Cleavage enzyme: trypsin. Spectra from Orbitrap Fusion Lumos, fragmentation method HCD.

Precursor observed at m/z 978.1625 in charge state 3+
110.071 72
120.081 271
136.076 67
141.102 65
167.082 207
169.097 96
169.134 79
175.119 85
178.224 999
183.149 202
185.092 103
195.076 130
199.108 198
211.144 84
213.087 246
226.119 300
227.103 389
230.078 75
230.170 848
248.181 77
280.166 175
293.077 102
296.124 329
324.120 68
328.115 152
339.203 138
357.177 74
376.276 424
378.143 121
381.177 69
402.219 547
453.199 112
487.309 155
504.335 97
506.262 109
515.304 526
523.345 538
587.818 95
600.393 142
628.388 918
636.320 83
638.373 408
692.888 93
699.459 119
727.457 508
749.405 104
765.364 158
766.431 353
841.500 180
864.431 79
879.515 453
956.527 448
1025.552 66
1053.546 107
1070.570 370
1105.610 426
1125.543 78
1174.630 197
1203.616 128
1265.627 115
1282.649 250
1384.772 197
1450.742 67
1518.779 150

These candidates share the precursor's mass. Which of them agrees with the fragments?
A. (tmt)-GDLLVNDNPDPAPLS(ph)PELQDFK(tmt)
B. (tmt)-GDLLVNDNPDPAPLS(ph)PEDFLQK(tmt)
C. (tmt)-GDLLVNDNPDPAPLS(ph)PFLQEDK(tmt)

Option A, (tmt)-GDLLVNDNPDPAPLS(ph)PELQDFK(tmt). Totals of matched b and y ions: 15 for A, 13 for B and 11 for C.

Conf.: almost certain
Peak identities: 120.08: imm. F | 141.10: int. PA-CO | 169.10: int. PA | 183.15: int. PL-CO | 185.09: int. PD-CO | 199.11: int. PE-CO | 211.14: int. PL | 213.09: int. PD | 227.10: int. PE | 230.08: int. ND | 230.17: whole tag | 357.18: int. LQD | 376.28: y1 | 378.14: int. PLS(ph) | 381.18: int. PDPA | 402.22: b2 | 487.31: a3 | 515.30: b3 | 523.35: y2 | 587.82: y8-H3PO4(2+) | 600.39: a4 | 628.39: b4 | 638.37: y3 | 692.89: y10-H3PO4(2+) | 699.46: a5 | 727.46: b5 | 749.41: y4-NH3 | 766.43: y4 | 841.50: b6 | 879.52: y5 | 956.53: b7 | 1053.55: b8-NH3 | 1070.57: b8 | 1105.61: y7 | 1174.63: y8-H3PO4 | 1265.63: b10-NH3 | 1282.65: b10 | 1384.77: y10-H3PO4 | 1450.74: b12